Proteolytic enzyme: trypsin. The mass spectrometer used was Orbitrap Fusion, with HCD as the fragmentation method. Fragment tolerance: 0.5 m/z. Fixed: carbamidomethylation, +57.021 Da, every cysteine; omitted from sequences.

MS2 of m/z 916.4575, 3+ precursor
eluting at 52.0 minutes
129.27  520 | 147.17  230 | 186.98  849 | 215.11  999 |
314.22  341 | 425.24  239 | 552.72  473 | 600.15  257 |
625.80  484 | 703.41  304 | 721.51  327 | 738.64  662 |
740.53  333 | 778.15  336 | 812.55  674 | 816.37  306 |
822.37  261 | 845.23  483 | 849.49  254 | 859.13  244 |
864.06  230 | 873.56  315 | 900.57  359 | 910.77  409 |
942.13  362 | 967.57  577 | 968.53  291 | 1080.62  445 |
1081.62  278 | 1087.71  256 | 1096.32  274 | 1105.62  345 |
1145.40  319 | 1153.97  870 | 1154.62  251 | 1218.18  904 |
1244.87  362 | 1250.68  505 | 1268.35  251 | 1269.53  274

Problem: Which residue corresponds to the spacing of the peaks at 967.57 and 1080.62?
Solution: The spacing comes out at 113.05. That corresponds to leucine or isoleucine (L/I), residue mass 113.08.

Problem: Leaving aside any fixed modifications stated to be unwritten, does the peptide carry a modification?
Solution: The answer is no.

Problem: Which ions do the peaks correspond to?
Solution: y(1) = 147.17, y(8) = 967.57, y(9) = 1080.62, y(11) = 1250.68, y(11)^2+ = 625.80, y(13)^2+ = 740.53, y(14)^2+ = 822.37, y(18)^2+ = 1096.32, y(21)^3+ = 845.23, b(2) = 215.11, b(3) = 314.22, b(7) = 849.49, b(9) = 1105.62, b(13)^2+ = 778.15, b(6)-NH3 = 703.41, b(7)^2+ or b(4)-NH3 = 425.24, parent-H2O^3+ = 910.77, y(8) isotope = 968.53, y(9) isotope = 1081.62

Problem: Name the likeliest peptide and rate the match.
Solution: TLVKDYEQQYNDGLITQGEKYNK
Conf.: very strong
Close rivals: n/a

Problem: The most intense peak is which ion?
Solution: m/z 215.11 corresponds to b(2), i.e. the first 2 residues (TL), charge 1+.

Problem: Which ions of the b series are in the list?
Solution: b2, b3, b7, b9 and b13.

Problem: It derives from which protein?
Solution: DNA-directed RNA polymerase subunit beta' (rpoC, A9W8N9), residues 669 to 691.